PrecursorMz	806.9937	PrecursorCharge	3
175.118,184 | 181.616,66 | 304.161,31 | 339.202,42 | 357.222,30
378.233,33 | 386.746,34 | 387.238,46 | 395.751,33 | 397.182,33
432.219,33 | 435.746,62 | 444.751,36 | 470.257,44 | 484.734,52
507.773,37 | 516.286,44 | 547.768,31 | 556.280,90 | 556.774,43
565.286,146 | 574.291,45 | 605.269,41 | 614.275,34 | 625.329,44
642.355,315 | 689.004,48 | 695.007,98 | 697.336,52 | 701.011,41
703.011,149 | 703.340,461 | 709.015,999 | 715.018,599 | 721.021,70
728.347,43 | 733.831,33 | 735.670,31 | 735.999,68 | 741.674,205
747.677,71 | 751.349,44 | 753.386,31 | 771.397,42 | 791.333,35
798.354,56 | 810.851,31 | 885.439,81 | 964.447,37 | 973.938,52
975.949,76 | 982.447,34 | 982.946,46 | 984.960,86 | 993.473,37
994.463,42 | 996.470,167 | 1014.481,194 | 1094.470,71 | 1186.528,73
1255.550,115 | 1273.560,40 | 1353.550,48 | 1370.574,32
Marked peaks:
y1 +R: 175.12
y2 +E: 304.16
y3 +Q: 432.22
y5 +PI: 642.36
y6 +E: 771.40
y7 +N: 885.44
y8 +E: 1014.48
y10 +GD: 1186.53
y5-NH3: 625.33
y6-H2O: 753.39
y8-H2O: 996.47
y11-H3PO4: 1255.55
y12-H3PO4: 1370.57
b3-H3PO4: 697.34
b5-H3PO4^2: 484.73
int. PIQ: 339.20
Candidates:
1) [TMTpro]-S[Phospho]RS[Phospho]RDS[Phospho]GDENEPIQER 98%
Modified residues: a TMTpro tag on the N-terminus, phosphorylation on S1, phosphorylation on S3 and phosphorylation on S6
Chemical formula: C80[13C]7H147N28[15N]2O44P3
Mass error: +0.7 ppm
Cleavages seen: 8 of 15
Protein: Palladin (PALLD, Q8WX93)
Observed mass: 2417.959 Da
Order not shown by the fragments: S1-S6, G7-D8, P12-I13

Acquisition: Source organism: Homo sapiens. The study asks how inhibition of Aurora kinase B with barasertib changes protein phosphorylation in wild-type and Cdh1 mutant RPE1 cells. Conditions were multiplexed with TMT16 labelling, and phosphopeptides were enriched and analysed; both runs hold the pooled labelled mix. Sample conditions: strain: RPE1; material: cells; tmt mix: wild type and Cdh1 mutant, barasertib and untreated. The protein sample was treated with trypsin for digestion. Fragmentation: HCD; instrument: Orbitrap Eclipse.